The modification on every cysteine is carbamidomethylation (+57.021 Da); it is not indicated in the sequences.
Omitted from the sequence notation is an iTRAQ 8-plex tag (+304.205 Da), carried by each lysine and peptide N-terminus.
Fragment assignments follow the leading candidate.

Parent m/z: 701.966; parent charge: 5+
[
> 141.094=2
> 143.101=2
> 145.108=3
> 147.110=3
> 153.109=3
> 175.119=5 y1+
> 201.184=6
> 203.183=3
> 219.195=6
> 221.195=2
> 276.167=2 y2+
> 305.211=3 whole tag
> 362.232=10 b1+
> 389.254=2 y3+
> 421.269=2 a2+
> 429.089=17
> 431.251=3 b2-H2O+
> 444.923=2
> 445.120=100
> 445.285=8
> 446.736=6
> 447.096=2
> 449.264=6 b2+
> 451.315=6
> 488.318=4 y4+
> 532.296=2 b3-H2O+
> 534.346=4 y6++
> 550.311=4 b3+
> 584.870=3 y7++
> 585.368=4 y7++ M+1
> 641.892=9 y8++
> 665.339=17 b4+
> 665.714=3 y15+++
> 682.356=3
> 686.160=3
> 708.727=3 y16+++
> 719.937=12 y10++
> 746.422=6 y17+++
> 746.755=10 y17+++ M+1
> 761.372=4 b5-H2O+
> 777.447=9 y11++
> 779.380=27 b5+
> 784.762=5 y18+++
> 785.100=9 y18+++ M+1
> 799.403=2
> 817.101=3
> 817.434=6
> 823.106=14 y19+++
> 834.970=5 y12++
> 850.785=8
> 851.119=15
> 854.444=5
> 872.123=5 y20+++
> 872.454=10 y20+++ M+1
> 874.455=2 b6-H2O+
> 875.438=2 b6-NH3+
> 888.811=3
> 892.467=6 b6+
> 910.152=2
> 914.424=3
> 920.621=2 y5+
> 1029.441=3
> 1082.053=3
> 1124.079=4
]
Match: GSTDNLM[+15.9949]DDIERAVDDGVNTFKVLTR
Confidence: near certain, 99%
Other possibilities: nothing close
Modified residues: oxidation on M7; Formula: C134[13C]14H245N41[15N]2O52S; Intensity explained: 48%; Cleavages seen: 22 of 25; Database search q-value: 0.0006; Residues whose order the peaks leave open: R12-V14, G17-V18

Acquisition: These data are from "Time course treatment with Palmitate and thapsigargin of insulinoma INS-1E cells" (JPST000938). Sample from Rattus rattus. Sample details: material: INS-1E insulinoma cells; strain: INS-1E. The digesting enzyme was trypsin. Fragmentation: HCD; instrument: LTQ Orbitrap Velos.